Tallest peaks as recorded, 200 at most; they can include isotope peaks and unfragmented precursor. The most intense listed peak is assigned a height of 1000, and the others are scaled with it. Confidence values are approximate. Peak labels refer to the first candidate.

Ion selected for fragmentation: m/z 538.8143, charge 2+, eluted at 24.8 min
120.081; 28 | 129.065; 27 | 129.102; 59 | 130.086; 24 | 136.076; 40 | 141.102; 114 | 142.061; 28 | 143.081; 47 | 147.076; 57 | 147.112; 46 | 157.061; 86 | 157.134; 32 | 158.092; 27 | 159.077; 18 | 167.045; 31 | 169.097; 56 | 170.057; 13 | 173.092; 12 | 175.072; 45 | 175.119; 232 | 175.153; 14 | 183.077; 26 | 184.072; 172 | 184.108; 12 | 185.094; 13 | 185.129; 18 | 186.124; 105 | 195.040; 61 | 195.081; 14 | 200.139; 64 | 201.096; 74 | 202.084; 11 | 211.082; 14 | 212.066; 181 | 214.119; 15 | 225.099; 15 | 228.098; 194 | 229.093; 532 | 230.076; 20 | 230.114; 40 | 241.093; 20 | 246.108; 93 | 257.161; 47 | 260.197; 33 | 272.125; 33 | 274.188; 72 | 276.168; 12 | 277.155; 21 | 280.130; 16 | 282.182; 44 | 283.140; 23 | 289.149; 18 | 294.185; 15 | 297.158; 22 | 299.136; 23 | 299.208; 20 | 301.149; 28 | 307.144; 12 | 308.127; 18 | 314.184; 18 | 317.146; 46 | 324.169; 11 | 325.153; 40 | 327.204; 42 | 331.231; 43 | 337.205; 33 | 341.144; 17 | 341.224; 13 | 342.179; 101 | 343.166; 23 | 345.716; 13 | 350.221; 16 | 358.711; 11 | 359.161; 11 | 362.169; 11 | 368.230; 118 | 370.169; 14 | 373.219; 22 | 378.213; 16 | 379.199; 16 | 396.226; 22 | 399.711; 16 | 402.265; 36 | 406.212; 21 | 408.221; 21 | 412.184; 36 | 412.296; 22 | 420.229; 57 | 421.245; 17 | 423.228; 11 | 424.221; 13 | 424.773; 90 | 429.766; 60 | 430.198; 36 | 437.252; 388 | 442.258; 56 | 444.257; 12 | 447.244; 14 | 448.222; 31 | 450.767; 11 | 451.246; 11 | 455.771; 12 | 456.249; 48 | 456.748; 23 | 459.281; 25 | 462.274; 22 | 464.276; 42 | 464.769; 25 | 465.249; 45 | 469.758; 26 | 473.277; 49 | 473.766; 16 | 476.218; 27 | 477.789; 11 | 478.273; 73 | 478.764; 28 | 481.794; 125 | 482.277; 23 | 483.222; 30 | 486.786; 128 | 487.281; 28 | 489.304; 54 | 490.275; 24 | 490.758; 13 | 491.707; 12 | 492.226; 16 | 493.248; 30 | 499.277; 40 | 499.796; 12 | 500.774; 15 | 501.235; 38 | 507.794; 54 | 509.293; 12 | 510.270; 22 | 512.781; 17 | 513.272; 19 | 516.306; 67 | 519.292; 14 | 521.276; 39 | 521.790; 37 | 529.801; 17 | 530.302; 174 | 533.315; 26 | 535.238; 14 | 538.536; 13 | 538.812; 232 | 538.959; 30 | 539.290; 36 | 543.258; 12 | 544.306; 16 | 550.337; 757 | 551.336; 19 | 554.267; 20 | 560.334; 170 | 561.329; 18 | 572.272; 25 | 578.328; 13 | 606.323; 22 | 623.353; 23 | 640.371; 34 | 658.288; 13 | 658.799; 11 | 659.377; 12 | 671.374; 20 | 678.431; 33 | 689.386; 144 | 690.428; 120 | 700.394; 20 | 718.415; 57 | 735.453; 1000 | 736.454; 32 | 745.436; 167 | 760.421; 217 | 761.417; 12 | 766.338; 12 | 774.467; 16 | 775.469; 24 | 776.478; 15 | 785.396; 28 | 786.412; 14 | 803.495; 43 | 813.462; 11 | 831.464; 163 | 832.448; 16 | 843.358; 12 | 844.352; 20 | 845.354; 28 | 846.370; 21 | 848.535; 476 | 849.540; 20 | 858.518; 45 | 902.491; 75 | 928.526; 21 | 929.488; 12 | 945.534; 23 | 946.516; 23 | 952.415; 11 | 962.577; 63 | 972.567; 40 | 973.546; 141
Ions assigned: imm Y (136.08), y1-NH3 (158.09), y1 (175.12), a2 (201.10), b2-H2O (211.08), b2-NH3 (212.07), b2 (229.09), y2-NH3 (257.16), y2 (274.19), LY internal (277.16), IK(+57.02) internal (299.21), a3 (314.18), b3-H2O (324.17), b3-NH3 (325.15), b3 (342.18), y5(2+) (368.23), IK(+57.02)L internal (412.30), y3-NH3 (420.23), y6(2+) (424.77), y3 (437.25), K(+57.02)LY internal (462.27), y7-NH3(2+) (473.28), y7(2+) (481.79), b4-NH3 (510.27), parent-NH3(2+) (530.30), y4-NH3 (533.32), parent(2+) (538.81), y4 (550.34), y4 isotope (551.34), b5-NH3 (623.35), b5 (640.37), y5 (735.45), y5 isotope (736.45), b6-NH3 (786.41), y6 (848.54), y6 isotope (849.54), y7 (962.58)
Assignment: NNIK(+57.02)LYVR (probable, 90%)
PTMs: carbamidomethylation on K4
Theoretical neutral mass: 1075.6138 Da
Precursor error: +0.2 ppm
Share of listed intensity explained: 47%
Cleavages seen: 7 of 7
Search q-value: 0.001
Stretches of unproven order: none

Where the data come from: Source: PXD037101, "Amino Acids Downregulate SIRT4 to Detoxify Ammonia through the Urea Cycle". The sample derives from Mus musculus. Sample conditions: material: liver; extract: carbamyl-lysine peptide immunoenrichment. Digestion enzyme: trypsin. Fragmentation: HCD; instrument: Orbitrap Fusion Lumos.